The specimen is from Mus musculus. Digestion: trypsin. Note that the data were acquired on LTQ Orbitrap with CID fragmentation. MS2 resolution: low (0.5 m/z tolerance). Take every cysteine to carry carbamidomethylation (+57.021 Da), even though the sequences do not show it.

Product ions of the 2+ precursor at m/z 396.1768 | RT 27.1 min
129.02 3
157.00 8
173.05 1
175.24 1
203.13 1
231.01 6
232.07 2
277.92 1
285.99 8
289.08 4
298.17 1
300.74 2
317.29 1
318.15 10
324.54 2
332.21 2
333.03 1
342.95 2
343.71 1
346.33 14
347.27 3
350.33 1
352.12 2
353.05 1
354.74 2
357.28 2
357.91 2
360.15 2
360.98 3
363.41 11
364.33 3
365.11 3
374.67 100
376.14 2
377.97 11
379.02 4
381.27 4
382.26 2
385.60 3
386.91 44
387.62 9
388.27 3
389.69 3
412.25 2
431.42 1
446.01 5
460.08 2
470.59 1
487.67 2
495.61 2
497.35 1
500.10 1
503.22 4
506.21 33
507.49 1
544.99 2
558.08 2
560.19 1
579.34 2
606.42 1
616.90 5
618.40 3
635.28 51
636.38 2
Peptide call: (+43.01)-LECGGGR - high, 90%
Formula: C29H50N12O12S
Precursor mass error: -0.2 ppm
Share of listed intensity explained: 45%
Precursor neutral mass: 790.339 Da
Stretches of unproven order: G5-R7
Labelled peaks:
129.02 3 a1
157.00 8 b1
173.05 1 none
175.24 1 none
203.13 1 none
231.01 6 none
232.07 2 none
277.92 1 none
285.99 8 b2
289.08 4 y3
298.17 1 none
300.74 2 none
317.29 1 none
318.15 10 y6^2
324.54 2 none
332.21 2 none
333.03 1 none
342.95 2 none
343.71 1 none
346.33 14 y4
347.27 3 none
350.33 1 none
352.12 2 none
353.05 1 none
354.74 2 none
357.28 2 none
357.91 2 none
360.15 2 none
360.98 3 none
363.41 11 none
364.33 3 none
365.11 3 none
374.67 100 none
376.14 2 none
377.97 11 none
379.02 4 none
381.27 4 none
382.26 2 none
385.60 3 none
386.91 44 parent-H2O^2
387.62 9 none
388.27 3 none
389.69 3 none
412.25 2 none
431.42 1 none
446.01 5 b3
460.08 2 none
470.59 1 none
487.67 2 none
495.61 2 none
497.35 1 none
500.10 1 none
503.22 4 b4
506.21 33 y5
507.49 1 none
544.99 2 none
558.08 2 none
560.19 1 none
579.34 2 none
606.42 1 none
616.90 5 none
618.40 3 none
635.28 51 y6
636.38 2 y6 M+1